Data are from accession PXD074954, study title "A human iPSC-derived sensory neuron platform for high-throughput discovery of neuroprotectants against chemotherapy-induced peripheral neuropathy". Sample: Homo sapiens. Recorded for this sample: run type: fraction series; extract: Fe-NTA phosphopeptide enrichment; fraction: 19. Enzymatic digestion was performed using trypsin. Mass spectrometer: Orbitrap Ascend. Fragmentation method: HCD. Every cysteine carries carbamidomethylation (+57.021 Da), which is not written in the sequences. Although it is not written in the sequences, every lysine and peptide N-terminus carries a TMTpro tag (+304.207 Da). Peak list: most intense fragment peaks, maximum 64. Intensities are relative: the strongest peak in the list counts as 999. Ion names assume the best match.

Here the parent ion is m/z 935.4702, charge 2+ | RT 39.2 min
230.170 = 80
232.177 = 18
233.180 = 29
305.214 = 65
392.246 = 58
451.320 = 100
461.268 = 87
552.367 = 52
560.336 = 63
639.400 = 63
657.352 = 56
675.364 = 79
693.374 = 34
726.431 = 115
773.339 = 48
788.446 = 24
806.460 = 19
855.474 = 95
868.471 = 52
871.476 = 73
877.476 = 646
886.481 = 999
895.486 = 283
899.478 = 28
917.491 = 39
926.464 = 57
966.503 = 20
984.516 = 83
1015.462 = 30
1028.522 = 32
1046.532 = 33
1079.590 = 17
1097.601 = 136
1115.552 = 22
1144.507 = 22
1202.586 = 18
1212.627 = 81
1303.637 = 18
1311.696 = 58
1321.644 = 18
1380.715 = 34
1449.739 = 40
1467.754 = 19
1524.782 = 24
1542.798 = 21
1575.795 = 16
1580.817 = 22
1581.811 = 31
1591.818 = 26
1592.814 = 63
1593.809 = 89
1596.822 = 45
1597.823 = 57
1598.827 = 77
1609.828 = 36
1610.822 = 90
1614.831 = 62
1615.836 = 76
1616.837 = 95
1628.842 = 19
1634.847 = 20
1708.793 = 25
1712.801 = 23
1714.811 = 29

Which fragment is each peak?
305.214 = whole tag; 392.246 = b1; 451.320 = y1; 461.268 = b2-H3PO4; 552.367 = y2; 560.336 = b3-H3PO4; 639.400 = y3; 675.364 = b4-H3PO4; 726.431 = y4; 773.339 = b4; 788.446 = b5-H3PO4; 855.474 = y5; 886.481 = p-H3PO4^2; 917.491 = b6-H3PO4; 926.464 = p-H2O^2; 966.503 = y6-H2O; 984.516 = y6; 1015.462 = b6; 1046.532 = b7-H3PO4; 1079.590 = y7-H2O; 1097.601 = y7; 1144.507 = b7; 1212.627 = y8; 1311.696 = y9; 1321.644 = b10-H3PO4; 1380.715 = y10-H3PO4

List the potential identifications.
* SS(+79.97)VDLEESSTK | 99%